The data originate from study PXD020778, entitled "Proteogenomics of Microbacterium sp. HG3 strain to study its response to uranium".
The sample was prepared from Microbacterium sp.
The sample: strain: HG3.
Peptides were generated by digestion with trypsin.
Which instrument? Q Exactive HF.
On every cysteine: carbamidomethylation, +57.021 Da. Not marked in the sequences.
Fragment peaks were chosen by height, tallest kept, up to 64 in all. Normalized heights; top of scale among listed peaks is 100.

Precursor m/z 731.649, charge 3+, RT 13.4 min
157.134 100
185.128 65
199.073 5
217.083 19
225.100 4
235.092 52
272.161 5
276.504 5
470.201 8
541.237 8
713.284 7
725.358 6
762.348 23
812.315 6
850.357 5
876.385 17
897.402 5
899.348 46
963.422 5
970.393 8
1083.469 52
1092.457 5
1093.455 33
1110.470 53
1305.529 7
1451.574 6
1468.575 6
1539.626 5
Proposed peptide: LASSASHAGDADPYRTEDNSE (good, 90%)
Mods: none
Formula: C88H133N27O39
Bonds covered: 8 of 20
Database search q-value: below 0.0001
Observed mass: 2191.925 Da
Fragment matches:
  157.134 a2
  185.128 b2
  217.083 y2-H2O
  225.100 int SH
  235.092 y2
  272.161 b3
  725.358 b8
  850.357 y7
  897.402 b10
  1083.469 b12
  1092.457 y9-H2O
  1093.455 y9-NH3
  1110.470 y9
  1451.574 y13-NH3
  1468.575 y13
  1539.626 y14